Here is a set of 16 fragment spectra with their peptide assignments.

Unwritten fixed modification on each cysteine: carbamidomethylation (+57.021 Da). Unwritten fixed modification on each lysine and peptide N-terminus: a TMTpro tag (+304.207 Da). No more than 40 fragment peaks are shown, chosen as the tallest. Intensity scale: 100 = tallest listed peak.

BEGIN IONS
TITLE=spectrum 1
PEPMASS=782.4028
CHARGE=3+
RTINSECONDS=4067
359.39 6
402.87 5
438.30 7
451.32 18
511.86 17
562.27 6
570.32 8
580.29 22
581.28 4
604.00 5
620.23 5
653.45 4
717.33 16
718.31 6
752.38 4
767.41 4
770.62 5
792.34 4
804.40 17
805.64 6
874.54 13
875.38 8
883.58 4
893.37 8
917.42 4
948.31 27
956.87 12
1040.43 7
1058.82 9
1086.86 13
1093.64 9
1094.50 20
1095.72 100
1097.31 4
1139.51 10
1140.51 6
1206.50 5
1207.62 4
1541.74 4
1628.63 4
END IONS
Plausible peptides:
1) EGETATFVCELSHEK, firm, 99%
Mods: only the fixed ones; Error: -0.0 ppm; Share of listed intensity explained: 56%; Cleavages seen: 11 of 14; From protein: Titin (TTN, Q8WZ42); Species: Homo sapiens
What each peak is:
- y1, 451.32
- y2, 580.29
- y3, 717.33
- y3²⁺, 359.39
- y4, 804.40
- y5, 917.42
- y7, 1206.50
- y7²⁺, 604.00
- y8²⁺, 653.45
- y14²⁺, 956.87
- b3, 620.23
- b5, 792.34
- b6, 893.37
- b7, 1040.43
- b8, 1139.51
- b8²⁺, 570.32
- b11, 1541.74
- b12, 1628.63
- b13²⁺, 883.58
- b14²⁺, 948.31
- y2-H2O, 562.27
- b7-H2O²⁺, 511.86
- b13-H2O²⁺, 874.54
- y2 M+1, 581.28
- y3 M+1, 718.31
- b8 M+1, 1140.51
- y7 M+1, 1207.62

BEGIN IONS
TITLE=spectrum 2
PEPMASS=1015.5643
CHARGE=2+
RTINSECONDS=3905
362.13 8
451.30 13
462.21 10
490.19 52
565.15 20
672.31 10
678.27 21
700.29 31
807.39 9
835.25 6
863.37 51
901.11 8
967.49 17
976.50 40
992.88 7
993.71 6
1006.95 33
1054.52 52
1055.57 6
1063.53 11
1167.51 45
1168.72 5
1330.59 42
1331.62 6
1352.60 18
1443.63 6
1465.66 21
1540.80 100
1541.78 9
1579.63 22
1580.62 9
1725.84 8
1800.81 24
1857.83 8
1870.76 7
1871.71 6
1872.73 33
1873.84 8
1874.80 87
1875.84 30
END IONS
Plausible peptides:
1) GQPLYLSCELNK, firm, 99%
Mods: only the fixed ones; Error: -1.1 ppm; Share of listed intensity explained: 69%; Cleavages seen: 11 of 11; From protein: Titin (TTN, Q8WZ42); Species: Homo sapiens
What each peak is:
- y1, 451.30
- y2, 565.15
- y3, 678.27
- y4, 807.39
- y5, 967.49
- y6, 1054.52
- y7, 1167.51
- y8, 1330.59
- y9, 1443.63
- y10, 1540.80
- b1, 362.13
- b2, 490.19
- b4, 700.29
- b5, 863.37
- b6, 976.50
- b7, 1063.53
- b9, 1352.60
- b10, 1465.66
- b11, 1579.63
- a2, 462.21
- a4, 672.31
- y6 M+1, 1055.57
- y8 M+1, 1331.62
- y10 M+1, 1541.78
- b11 M+1, 1580.62

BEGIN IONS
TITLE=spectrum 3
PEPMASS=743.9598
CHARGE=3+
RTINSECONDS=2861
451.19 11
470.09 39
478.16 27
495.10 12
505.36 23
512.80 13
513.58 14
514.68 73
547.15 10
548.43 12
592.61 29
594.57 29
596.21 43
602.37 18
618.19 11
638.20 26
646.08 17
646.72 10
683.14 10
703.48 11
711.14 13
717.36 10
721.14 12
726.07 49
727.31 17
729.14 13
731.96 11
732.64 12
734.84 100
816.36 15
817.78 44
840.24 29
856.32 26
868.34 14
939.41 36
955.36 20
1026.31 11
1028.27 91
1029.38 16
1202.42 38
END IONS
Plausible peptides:
1) CDM(ox)EVSCPDGYTCCR, firm, 99%
Mods: oxidation on M3; Error: -0.6 ppm; Share of listed intensity explained: 49%; Cleavages seen: 7 of 14; From protein: Progranulin (GRN, P28799); Species: Homo sapiens
What each peak is:
- y3, 495.10
- y4, 596.21
- y6, 816.36
- y8²⁺, 514.68
- y9²⁺, 594.57
- y10²⁺, 638.20
- b4, 856.32
- b5, 955.36
- b7, 1202.42
- b11²⁺, 817.78
- b12²⁺, 868.34
- b13-H2O²⁺, 939.41
- y3-NH3 or b5²⁺, 478.16
- y8 or b14²⁺, 1028.27

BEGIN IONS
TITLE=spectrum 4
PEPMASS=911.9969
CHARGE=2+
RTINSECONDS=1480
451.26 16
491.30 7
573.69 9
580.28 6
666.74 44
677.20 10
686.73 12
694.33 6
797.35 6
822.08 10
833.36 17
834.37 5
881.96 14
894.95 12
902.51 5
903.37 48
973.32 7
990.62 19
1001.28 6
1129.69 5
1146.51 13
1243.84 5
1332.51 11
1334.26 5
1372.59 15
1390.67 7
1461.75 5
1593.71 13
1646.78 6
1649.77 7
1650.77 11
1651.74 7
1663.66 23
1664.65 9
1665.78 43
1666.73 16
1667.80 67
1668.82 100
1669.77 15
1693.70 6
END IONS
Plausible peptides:
1) GEGERPAQNEK, firm, 99%
Mods: only the fixed ones; Error: -2.1 ppm; Share of listed intensity explained: 39%; Cleavages seen: 8 of 10; From protein: Heterogeneous nuclear ribonucleoprotein M (HNRNPM, P52272); Species: Homo sapiens
What each peak is:
- y1, 451.26
- y2, 580.28
- y3, 694.33
- y6, 990.62
- y7, 1146.51
- y7²⁺, 573.69
- y9, 1332.51
- y9²⁺, 666.74
- y10, 1461.75
- b2, 491.30
- b4, 677.20
- b5, 833.36
- b7, 1001.28
- b10, 1372.59
- b10²⁺, 686.73
- a6, 902.51
- parent-H2O²⁺, 903.37
- b5 M+1, 834.37

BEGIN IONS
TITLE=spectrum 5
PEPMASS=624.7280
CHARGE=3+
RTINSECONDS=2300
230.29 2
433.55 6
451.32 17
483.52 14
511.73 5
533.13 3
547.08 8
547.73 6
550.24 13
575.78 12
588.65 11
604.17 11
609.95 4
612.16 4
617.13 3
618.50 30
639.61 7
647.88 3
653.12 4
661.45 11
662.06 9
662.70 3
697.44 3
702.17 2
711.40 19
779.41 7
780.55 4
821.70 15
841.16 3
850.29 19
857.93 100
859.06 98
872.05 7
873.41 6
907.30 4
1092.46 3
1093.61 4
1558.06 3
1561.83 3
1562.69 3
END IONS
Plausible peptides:
1) KEVGAGTAVK, firm, 99%
Mods: only the fixed ones; Error: -2.1 ppm; Share of listed intensity explained: 31%; Cleavages seen: 6 of 9; From protein: Nebulette (NEBL, O76041); Species: Homo sapiens
What each peak is:
- y1, 451.32
- y2, 550.24
- y5, 779.41
- y6, 850.29
- y7, 907.30
- b3²⁺, 483.52
- b4²⁺, 511.73
- b5, 1093.61
- b5²⁺, 547.08
- b6²⁺, 575.78
- b8²⁺, 662.06
- b9²⁺, 711.40
- y2-NH3, 533.13
- y3-NH3, 604.17
- y5 M+1, 780.55

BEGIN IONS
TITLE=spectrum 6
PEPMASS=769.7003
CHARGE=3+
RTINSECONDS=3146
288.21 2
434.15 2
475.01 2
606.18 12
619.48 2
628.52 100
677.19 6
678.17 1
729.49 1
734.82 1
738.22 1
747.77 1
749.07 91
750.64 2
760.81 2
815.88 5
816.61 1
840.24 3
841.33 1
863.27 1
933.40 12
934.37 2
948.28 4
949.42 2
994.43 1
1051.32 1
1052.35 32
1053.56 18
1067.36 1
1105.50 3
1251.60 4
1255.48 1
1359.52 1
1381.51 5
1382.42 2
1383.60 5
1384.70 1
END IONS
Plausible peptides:
1) GAEDYPDPPIPHSYSSDR, good, 90%
Mods: only the fixed ones; Error: +0.6 ppm; Share of listed intensity explained: 47%; Cleavages seen: 4 of 17; From protein: Sorbin and SH3 domain-containing protein 2 (SORBS2, O94875); Species: Homo sapiens
What each peak is:
- y8, 948.28
- y11, 1255.48
- y11²⁺, 628.52
- y14²⁺, 815.88
- b4, 677.19
- b5, 840.24
- b7, 1052.35
- b10, 1359.52
- b4 M+1, 678.17
- b5 M+1, 841.33
- y8 M+1, 949.42

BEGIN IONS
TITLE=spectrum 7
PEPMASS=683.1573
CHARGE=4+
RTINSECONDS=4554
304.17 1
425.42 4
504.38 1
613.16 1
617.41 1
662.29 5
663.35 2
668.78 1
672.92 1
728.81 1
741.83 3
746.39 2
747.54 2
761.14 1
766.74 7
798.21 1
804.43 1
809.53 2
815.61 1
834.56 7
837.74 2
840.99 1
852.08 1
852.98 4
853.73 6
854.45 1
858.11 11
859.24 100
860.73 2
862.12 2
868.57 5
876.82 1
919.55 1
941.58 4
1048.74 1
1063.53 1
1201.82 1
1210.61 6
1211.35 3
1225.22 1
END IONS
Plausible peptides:
1) AQLEFNQIKAEIERK, good, 90%
Mods: only the fixed ones; Error: -2.1 ppm; Share of listed intensity explained: 8%; Cleavages seen: 3 of 14
What each peak is:
- y4²⁺, 425.42
- y7²⁺, 741.83
- y11³⁺, 662.29
- y9-H2O²⁺, 852.98

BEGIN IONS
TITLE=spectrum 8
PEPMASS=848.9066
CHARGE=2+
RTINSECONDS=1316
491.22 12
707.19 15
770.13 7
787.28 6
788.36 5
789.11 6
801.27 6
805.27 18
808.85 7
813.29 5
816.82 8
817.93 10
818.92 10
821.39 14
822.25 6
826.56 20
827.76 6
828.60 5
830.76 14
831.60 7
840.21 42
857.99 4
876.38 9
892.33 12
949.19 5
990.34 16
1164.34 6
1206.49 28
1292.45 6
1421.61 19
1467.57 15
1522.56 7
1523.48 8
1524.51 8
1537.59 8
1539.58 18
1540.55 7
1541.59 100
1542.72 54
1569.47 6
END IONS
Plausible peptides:
1) GESENAGTNQETR, firm, 99%
Mods: only the fixed ones; Error: +0.1 ppm; Share of listed intensity explained: 37%; Cleavages seen: 7 of 12; From protein: Serine/arginine-rich splicing factor 4 (SRSF4, Q08170); Species: Homo sapiens
What each peak is:
- y7, 805.27
- y8, 876.38
- y9, 990.34
- y11, 1206.49
- b2, 491.22
- b4, 707.19
- b5, 821.39
- b6, 892.33
- b10, 1292.45
- b11, 1421.61
- b12, 1522.56
- y7-H2O, 787.28
- parent-H2O²⁺, 840.21
- b5 M+1, 822.25

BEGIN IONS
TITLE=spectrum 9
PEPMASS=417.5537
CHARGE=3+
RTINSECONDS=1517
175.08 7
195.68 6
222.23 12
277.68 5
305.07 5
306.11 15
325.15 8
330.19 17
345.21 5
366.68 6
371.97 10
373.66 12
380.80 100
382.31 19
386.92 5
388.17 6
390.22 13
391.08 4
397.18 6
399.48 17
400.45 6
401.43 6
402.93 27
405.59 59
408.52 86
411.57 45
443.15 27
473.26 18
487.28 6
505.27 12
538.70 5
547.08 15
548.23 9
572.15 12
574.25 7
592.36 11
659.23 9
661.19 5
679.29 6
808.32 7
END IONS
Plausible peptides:
1) ISSSEHMR, firm, 99%
Mods: only the fixed ones; Error: -1.3 ppm; Share of listed intensity explained: 37%; Cleavages seen: 6 of 7; From protein: Myomesin-2 (MYOM2, P54296); Species: Homo sapiens
What each peak is:
- y1, 175.08
- y2, 306.11
- y3, 443.15
- y3²⁺, 222.23
- y4, 572.15
- y5, 659.23
- y5²⁺, 330.19
- y6²⁺, 373.66
- b2, 505.27
- b3, 592.36
- b4, 679.29
- b5, 808.32
- b6²⁺, 473.26
- b7²⁺, 538.70
- b2-H2O, 487.28
- b3-H2O, 574.25
- a1, 390.22
- parent-H2O³⁺, 411.57

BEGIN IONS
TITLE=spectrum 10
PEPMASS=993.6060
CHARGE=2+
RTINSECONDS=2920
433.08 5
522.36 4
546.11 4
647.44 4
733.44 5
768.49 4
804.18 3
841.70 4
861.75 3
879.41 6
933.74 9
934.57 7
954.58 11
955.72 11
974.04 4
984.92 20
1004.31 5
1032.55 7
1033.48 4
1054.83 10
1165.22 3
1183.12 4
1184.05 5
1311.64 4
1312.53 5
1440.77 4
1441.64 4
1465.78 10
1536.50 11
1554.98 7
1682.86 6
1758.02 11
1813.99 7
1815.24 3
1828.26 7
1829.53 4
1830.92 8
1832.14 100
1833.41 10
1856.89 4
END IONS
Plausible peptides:
1) QLEEEVKAK, firm, 99%
Mods: only the fixed ones; Error: -0.2 ppm; Share of listed intensity explained: 15%; Cleavages seen: 6 of 8; From protein: Myosin-7 (MYH7, P12883); Species: Homo sapiens
What each peak is:
- y2, 522.36
- y3, 954.58
- y6, 1311.64
- y7, 1440.77
- b1, 433.08
- b2, 546.11
- b4, 804.18
- b6, 1032.55
- b6 M+1, 1033.48
- y7 M+1, 1441.64

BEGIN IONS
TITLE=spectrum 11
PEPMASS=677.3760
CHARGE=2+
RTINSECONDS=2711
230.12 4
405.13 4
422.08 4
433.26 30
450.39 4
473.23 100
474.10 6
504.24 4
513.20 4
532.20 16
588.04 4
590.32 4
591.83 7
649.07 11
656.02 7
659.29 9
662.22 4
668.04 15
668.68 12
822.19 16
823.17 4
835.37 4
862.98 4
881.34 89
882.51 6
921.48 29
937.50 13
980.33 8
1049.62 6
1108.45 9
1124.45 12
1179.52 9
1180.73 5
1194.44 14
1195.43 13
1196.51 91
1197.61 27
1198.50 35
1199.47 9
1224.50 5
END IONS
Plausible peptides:
1) QVFSDVQAR, firm, 99%
Mods: only the fixed ones; Error: +0.1 ppm; Share of listed intensity explained: 54%; Cleavages seen: 7 of 8; From protein: Dystrophin (DMD, P11532); Species: Homo sapiens
What each peak is:
- y4, 473.23
- y5, 588.04
- y7, 822.19
- y8, 921.48
- b1, 433.26
- b2, 532.20
- b5, 881.34
- b6, 980.33
- b7, 1108.45
- b8, 1179.52
- b3-NH3, 662.22
- a1, 405.13
- a2, 504.24
- parent-H2O²⁺, 668.04
- y4 M+1, 474.10
- y7 M+1, 823.17
- b5 M+1, 882.51

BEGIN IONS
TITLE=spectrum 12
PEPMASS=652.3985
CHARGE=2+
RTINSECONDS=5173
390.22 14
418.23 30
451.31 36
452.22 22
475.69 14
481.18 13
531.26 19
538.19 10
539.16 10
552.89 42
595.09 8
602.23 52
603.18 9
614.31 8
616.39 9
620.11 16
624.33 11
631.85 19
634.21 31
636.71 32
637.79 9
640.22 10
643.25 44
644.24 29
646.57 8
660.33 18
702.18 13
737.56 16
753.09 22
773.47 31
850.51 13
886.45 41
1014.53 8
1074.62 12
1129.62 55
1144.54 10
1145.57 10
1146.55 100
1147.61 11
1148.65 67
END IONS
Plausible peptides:
1) LLELLQDR, firm, 98%
Mods: only the fixed ones; Error: -0.6 ppm; Share of listed intensity explained: 28%; Cleavages seen: 4 of 7; From protein: Coiled-coil domain-containing protein 141 (CCDC141, Q6ZP82); Species: Homo sapiens
What each peak is:
- y7, 886.45
- b3, 660.33
- b6, 1014.53
- b7, 1129.62
- a1, 390.22
- b1 or y3, 418.23
- y4 or b2, 531.26
- b4 or y6, 773.47
- parent-H2O²⁺, 643.25

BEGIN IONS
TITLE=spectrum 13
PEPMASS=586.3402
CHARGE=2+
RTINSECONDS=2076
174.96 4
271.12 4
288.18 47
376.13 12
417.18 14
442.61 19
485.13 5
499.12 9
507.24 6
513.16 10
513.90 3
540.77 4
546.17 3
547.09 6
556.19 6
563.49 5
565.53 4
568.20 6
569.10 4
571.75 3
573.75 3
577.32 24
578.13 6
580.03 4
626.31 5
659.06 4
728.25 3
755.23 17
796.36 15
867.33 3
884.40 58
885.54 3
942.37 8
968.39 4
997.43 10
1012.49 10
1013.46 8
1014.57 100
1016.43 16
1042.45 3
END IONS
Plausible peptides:
1) AHIEELR, firm, 99%
Mods: only the fixed ones; Error: -2.0 ppm; Share of listed intensity explained: 55%; Cleavages seen: 6 of 6; From protein: Spectrin alpha chain, erythrocytic 1 (SPTA1, P02549); Species: Homo sapiens
What each peak is:
- y1, 174.96
- y2, 288.18
- y3, 417.18
- y4, 546.17
- y6, 796.36
- b1, 376.13
- b2, 513.16
- b3, 626.31
- b4, 755.23
- b5, 884.40
- b5²⁺, 442.61
- b6, 997.43
- b6²⁺, 499.12
- y2-NH3, 271.12
- b5-NH3, 867.33
- a2, 485.13
- parent-H2O²⁺, 577.32
- b5 M+1, 885.54

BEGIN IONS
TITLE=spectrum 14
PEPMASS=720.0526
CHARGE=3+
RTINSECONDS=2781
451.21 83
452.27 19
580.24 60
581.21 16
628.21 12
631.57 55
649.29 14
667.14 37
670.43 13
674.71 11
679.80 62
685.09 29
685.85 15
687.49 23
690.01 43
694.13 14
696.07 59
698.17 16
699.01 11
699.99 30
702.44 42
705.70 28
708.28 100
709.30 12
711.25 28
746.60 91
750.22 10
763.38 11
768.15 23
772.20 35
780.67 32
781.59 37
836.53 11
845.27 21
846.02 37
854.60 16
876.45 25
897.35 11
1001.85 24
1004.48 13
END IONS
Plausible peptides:
1) QATSALQQEETSEK, firm, 99%
Mods: only the fixed ones; Error: -2.3 ppm; Share of listed intensity explained: 45%; Cleavages seen: 8 of 13; From protein: Myomesin-1 (MYOM1, P52179); Species: Homo sapiens
What each peak is:
- y1, 451.21
- y2, 580.24
- y3, 667.14
- y5, 897.35
- y9²⁺, 698.17
- b5, 763.38
- b6, 876.45
- b7, 1004.48
- b9²⁺, 631.57
- b10²⁺, 696.07
- b11²⁺, 746.60
- y3-H2O, 649.29
- b13-H2O²⁺, 845.27
- b13²⁺ or y13-H2O²⁺, 854.60
- y1 M+1, 452.27
- y2 M+1, 581.21

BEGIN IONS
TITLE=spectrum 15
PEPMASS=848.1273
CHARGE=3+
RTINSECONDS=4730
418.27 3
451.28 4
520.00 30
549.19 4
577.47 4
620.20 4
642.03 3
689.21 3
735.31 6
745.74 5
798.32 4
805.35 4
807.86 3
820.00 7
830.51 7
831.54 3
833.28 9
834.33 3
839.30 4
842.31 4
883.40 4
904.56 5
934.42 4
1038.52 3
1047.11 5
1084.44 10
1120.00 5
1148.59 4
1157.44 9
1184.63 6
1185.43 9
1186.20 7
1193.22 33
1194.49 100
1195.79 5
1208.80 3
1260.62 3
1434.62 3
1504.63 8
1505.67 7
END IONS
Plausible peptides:
1) AGTQIENIEEDFRNGLK, good, 90%
Mods: only the fixed ones; Error: -3.3 ppm; Share of listed intensity explained: 26%; Cleavages seen: 7 of 16
What each peak is:
- y1, 451.28
- y4, 735.31
- y6, 1038.52
- y6²⁺, 520.00
- y7²⁺, 577.47
- y8²⁺, 642.03
- y11²⁺, 820.00
- y16²⁺, 1084.44
- b9, 1260.62
- b11, 1504.63
- parent-H2O³⁺, 842.31
- b11 M+1, 1505.67

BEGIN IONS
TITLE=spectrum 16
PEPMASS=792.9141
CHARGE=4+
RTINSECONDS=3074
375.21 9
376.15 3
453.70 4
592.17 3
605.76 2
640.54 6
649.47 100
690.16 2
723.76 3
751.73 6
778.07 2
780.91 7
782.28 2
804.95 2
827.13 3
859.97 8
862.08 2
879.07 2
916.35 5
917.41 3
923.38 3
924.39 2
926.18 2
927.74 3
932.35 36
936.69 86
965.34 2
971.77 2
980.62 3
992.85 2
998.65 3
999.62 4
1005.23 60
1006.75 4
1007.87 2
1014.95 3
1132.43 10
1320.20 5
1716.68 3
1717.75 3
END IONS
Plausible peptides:
1) ASEASRPIMAQNPVDAPGRPEVTDVTR, firm, 99%
Mods: only the fixed ones; Error: -1.4 ppm; Share of listed intensity explained: 67%; Cleavages seen: 10 of 26; From protein: Titin (TTN, Q8WZ42); Species: Homo sapiens
What each peak is:
- y3, 375.21
- y8, 916.35
- y12²⁺, 649.47
- y16²⁺, 862.08
- y21²⁺, 1132.43
- b3, 592.17
- b6²⁺, 453.70
- b11²⁺, 723.76
- b12²⁺, 780.91
- b14²⁺, 879.07
- b15²⁺, 936.69
- b16²⁺, 971.77
- b21³⁺, 827.13
- b24³⁺, 932.35
- y8 M+1, 917.41

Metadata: Sample species: Homo sapiens. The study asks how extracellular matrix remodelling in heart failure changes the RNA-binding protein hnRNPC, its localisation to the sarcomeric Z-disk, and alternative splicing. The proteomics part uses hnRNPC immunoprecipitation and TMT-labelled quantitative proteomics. Digestion was done with trypsin. Data were collected with CID fragmentation on Orbitrap Fusion Lumos. The fragment scans are low resolution (about ±0.5 m/z).